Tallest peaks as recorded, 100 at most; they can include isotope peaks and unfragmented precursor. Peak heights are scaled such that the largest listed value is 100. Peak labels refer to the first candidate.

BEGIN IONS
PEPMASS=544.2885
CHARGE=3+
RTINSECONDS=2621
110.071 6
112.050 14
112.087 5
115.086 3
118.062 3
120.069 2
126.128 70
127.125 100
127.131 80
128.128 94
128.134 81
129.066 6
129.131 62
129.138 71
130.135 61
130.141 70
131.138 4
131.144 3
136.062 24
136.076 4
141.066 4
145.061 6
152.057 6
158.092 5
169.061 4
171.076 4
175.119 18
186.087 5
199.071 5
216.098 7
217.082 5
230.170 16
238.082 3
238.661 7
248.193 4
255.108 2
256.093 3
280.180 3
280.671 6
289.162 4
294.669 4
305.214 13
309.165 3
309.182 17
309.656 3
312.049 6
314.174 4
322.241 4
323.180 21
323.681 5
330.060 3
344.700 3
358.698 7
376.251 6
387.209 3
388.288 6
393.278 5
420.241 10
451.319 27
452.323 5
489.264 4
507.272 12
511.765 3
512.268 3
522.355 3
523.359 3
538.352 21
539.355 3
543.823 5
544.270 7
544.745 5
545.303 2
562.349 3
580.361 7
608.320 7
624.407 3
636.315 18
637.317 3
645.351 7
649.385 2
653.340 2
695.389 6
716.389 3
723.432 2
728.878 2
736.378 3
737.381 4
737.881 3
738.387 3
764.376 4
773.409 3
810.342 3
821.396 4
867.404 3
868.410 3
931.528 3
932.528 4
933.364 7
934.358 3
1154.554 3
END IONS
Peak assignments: 126.128 = reporter ion; 127.125 = reporter ion; 127.131 = reporter ion; 128.128 = reporter ion; 128.134 = reporter ion; 129.131 = reporter ion; 129.138 = reporter ion; 130.135 = reporter ion; 130.141 = reporter ion; 131.138 = reporter ion; 131.144 = reporter ion; 305.214 = whole tag; 420.241 = b1; 451.319 = y1; 452.323 = y1 isotope; 489.264 = b2-H2O; 507.272 = b2; 538.352 = y2; 539.355 = y2 isotope; 608.320 = a3; 636.315 = b3; 637.317 = b3 isotope; 649.385 = y3-NH3; 723.432 = y4; 736.378 = a4; 764.376 = b4; 821.396 = b5
Ranked matches:
* [TMTpro]-DSEQGSGQSK[TMTpro] (secure)
Modified residues: a TMTpro tag on the N-terminus and a TMTpro tag on K10; Molecular formula: C54[13C]14H113N15[15N]4O26; Share of listed intensity explained: 68%; Cleavages seen: 8 of 9; Protein: Protein PRRC2B (PRRC2B, Q5JSZ5); Protein positions: 1726-1735; Species: Homo sapiens; Observed mass: 1629.844 Da

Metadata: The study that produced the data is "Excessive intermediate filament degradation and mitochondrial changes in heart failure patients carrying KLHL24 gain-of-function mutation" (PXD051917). Material from Homo sapiens was analysed. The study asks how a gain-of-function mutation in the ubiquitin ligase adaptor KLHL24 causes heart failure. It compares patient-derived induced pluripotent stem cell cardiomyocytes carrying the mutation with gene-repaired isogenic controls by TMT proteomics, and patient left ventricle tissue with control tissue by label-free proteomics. Enzyme: trypsin. The fragmentation method was HCD, and the measurements were made on Orbitrap Exploris 480.